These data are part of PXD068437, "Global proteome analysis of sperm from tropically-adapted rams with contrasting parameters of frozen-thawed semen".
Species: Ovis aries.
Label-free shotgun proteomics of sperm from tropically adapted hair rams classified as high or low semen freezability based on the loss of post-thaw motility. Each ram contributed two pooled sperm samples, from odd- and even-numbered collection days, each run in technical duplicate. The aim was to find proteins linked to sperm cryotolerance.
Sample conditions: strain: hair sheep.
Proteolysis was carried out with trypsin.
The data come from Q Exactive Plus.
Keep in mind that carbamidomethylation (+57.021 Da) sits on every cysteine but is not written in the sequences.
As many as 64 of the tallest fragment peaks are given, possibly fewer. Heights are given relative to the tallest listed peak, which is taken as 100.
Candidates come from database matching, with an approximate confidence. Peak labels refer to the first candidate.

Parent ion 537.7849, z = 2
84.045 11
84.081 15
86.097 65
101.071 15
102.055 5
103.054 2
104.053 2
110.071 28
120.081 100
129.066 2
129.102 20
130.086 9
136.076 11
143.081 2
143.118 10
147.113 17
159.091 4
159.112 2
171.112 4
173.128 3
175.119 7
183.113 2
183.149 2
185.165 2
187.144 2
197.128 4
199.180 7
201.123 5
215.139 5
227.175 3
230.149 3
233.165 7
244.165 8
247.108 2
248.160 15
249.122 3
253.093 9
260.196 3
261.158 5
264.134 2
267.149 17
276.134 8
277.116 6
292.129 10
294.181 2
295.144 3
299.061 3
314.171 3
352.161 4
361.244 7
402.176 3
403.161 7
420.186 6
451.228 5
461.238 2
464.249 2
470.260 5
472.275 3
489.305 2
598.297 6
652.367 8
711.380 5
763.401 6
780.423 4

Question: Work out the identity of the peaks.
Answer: 147.113: y1 +K, 248.160: y2 +T, 361.244: y3 +I, 489.305: y4 +Q, 652.367: y5 +Y, 780.423: y6 +Q, 464.249: y7 2+ +F, 295.144: b2 +FF, 129.102: y1-H2O, 130.086: y1-NH3, 230.149: y2-H2O, 472.275: y4-NH3, 763.401: y6-NH3, 267.149: a2, 187.144: int IT-CO, 197.128: int IT-H2O, 215.139: int IT, 264.134: int QY-CO, 276.134: int FQ, 292.129: int QY, 420.186: int QYQ, 84.045: immonium Q-NH3, 84.081: immonium K-NH3, 86.097: immonium L/I, 101.071: immonium Q, 120.081: immonium F, 136.076: immonium Y

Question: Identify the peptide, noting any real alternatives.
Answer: FFQYQITK
Conf.: confident
Apparently also in the isolation window: HDVVFLITK (2+, m/z 536.31): 253.093: b2, 352.161: b3, 451.228: b4, 598.297: b5, 711.380: b6